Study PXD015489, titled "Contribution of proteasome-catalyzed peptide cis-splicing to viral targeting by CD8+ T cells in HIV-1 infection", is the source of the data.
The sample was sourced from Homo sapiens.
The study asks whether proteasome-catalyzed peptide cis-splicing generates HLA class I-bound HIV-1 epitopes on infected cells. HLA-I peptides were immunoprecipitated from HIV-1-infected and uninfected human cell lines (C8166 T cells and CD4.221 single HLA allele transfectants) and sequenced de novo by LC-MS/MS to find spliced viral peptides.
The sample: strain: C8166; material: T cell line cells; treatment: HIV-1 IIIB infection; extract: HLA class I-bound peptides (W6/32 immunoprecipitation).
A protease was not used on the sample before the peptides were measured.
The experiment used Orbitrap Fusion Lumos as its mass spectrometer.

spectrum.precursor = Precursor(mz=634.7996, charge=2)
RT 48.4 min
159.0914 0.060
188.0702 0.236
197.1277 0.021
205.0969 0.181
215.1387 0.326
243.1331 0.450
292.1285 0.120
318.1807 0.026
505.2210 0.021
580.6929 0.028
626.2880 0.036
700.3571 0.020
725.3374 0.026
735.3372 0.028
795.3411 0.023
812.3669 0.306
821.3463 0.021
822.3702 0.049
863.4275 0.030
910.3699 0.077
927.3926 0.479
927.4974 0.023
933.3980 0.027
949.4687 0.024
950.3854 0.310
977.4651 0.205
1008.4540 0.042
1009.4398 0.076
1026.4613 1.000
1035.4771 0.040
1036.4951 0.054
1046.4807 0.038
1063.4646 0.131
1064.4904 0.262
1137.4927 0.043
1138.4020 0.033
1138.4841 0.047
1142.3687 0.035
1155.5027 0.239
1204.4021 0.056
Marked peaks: 1026.4613 y8 | 927.3926 y7 | 243.1331 b2 | 215.1387 a2 | 812.3669 y6 | 1064.4904 b9 | 1155.5027 y9 | 977.4651 b8 | 205.0969 y1 | 292.1285 y2 | 910.3699 y7-17 | 1009.4398 y8-17 | 159.0914 immonium W | 1138.4841 y9-17 | 1137.4927 y9-18 | 1008.4540 y8-18 | 1046.4807 b9-18 | 626.2880 prec-17(2+) | 863.4275 b7 | 725.3374 y5 | 949.4687 a8 | 795.3411 y6-17 | 505.2210 y8-17(2+) | 700.3571 b6
Call: LEVDSRYNSW, probability 99%
Modifications: none | Molecular formula: C56H81N15O19 | Mass error: +1.0 ppm | Matched intensity: 79% | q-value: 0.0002 | Source protein: UDP-glucose:glycoprotein glucosyltransferase 1 (UGGT1, Q9NYU2) | Position in protein: 464-473 | Observed mass: 1267.585 Da